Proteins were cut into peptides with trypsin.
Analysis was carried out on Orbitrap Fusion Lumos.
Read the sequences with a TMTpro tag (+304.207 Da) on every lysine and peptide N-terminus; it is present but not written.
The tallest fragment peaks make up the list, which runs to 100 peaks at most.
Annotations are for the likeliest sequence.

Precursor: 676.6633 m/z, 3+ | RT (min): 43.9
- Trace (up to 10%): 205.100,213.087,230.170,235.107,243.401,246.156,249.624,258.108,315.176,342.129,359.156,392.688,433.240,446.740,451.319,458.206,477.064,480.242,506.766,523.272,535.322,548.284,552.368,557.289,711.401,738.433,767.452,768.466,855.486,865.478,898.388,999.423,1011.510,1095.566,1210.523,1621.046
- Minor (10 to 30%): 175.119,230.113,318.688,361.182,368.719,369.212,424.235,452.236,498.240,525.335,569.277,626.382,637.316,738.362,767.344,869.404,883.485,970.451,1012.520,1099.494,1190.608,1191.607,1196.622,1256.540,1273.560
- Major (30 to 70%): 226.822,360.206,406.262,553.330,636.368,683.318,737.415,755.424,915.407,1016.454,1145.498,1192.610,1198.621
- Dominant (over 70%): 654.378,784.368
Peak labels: y1 175.119, int(TQ) 230.113, y2 246.156, y4++ 249.624, int(QE) 258.108, int(TQE) 359.156, y3 361.182, y7++ 392.688, b1 406.262, y8++ 458.206, y4 498.240, a2 525.335, b2-H2O 535.322, b2 553.330, y5 569.277, a3 626.382, b3-H2O 636.368, b3 654.378, y6 683.318, b4-H2O 737.415, b4 755.424, y7-NH3 767.344, y7 784.368, a5 855.486, b5-H2O 865.478, b5 883.485, y8-NH3 898.388, y8 915.407, y9-NH3 999.423, b6 1012.520, y9 1016.454, b7-H2O 1095.566, y10 1145.498, y11-NH3 1256.540, y11 1273.560
Peptide call: TFTTQETMTNAHS[Formyl]AR
Reliability: 0.90
PTMs: formylation on S13
Molecular formula: C78[13C]7H135N23[15N]2O30S
Precursor error: -1.1 ppm
Matched intensity: 62%
Bond coverage: 14 of 14
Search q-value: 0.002
Measured neutral mass: 2026.968 Da
Residues the ladder does not order: none